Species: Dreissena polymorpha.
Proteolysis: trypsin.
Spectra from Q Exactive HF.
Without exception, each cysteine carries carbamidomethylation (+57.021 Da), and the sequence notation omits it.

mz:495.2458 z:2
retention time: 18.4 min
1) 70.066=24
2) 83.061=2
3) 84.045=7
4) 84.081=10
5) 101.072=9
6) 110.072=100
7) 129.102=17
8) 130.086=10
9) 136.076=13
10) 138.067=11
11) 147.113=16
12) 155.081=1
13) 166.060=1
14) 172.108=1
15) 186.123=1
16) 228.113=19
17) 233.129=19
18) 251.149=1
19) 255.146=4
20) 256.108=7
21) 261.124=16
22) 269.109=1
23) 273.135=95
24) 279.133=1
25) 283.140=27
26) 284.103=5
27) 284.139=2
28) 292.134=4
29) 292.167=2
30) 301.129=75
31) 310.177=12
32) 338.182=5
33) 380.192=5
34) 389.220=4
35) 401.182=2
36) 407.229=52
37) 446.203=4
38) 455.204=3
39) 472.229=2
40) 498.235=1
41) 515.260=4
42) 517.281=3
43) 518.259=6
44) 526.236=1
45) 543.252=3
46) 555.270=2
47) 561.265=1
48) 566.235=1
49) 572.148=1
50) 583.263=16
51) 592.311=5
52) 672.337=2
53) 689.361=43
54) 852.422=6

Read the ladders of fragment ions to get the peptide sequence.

With a charge of 2+, the precursor at m/z 495.2458 amounts to 988.477 Da as a neutral molecule.

y series from the C-terminal end, starting value H2O + H+ (19.018):
y1 147.113: +128.095 = K
y2 310.177: +163.064 = Y
y3 407.229: +97.052 = P
y5 592.311: +185.082 = a gap, perhaps A + N, or G + Q
y6 689.361: +97.050 = P
y7 852.422: +163.061 = Y
Subtract the last y ion from the whole peptide (MH+): 137.06 = H

b series | from N-terminus | start H+ (1.007):
b2 301.129: +300.122 = a gap, perhaps H + Y, or N + W
b4 455.204: +154.075 = a gap, perhaps G + P
b5 583.263: +128.059 = Q
End of the b ladder to MH+ - H2O: 388.21 = unidentified residues

b 455.204 plus y 592.311 differs from the neutral mass plus two protons by 57.02 = G

HYPGQPYK matches; calculated mass 988.477 Da.

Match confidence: high
Marked peaks:
immonium H 110.072
a2 273.135
b2 301.129
y3 407.229
y6 689.361
int PGQ 283.140
immonium P 70.066
int YP-CO 233.129
y1-H2O 129.102
y1 147.113
int YP 261.124
b5 583.263
immonium Y 136.076
y2 310.177
immonium K-NH3 84.081
y1-NH3 130.086
immonium Q 101.072
immonium Q-NH3 84.045
y4-NH3 518.259
y7 852.422
y5 592.311
int PGQP 380.192
int YPGQ 446.203
b5²⁺ 292.134
y3-H2O 389.220
b4 455.204
int PGQPY 543.252
y2-H2O 292.167
y6-NH3 672.337
a5 555.270
int PG 155.081
b5-NH3 566.235